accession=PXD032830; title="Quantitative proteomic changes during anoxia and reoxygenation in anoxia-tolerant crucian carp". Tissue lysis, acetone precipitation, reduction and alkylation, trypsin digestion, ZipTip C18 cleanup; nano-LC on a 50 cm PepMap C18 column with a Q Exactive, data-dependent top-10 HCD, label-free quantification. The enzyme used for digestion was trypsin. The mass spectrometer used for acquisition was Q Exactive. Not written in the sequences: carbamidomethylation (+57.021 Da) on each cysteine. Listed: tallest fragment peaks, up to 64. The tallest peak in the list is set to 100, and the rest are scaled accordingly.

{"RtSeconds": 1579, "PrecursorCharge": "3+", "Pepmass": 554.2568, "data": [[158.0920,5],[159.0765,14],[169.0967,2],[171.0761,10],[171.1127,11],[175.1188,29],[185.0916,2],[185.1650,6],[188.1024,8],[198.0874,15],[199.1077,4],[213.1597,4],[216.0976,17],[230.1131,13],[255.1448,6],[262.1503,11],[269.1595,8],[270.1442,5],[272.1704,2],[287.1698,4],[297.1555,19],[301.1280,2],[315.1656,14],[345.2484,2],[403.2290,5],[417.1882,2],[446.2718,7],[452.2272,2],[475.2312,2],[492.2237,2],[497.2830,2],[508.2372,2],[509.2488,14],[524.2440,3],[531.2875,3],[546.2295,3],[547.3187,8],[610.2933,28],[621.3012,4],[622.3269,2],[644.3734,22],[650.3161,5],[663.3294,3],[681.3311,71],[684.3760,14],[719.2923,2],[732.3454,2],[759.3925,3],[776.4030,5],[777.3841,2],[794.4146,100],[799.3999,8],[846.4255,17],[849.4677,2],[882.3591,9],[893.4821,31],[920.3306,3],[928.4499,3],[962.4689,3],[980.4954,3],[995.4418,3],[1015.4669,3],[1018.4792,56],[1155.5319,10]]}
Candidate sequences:
#1 PTGSYHGDSDLQLDR (high, 99%)
Modified residues: none; Bond coverage: 9 of 14; Order not shown by the fragments: P1-T2, G3-Y5, G7-D8, L13-D14
Peak labels:
1018.4792,y9
175.1188,y1
644.3734,y5
846.4255,y7
171.1127,a2
1155.5319,y10
158.0920,y1-17
403.2290,y3
199.1077,b2
531.2875,y4
759.3925,y6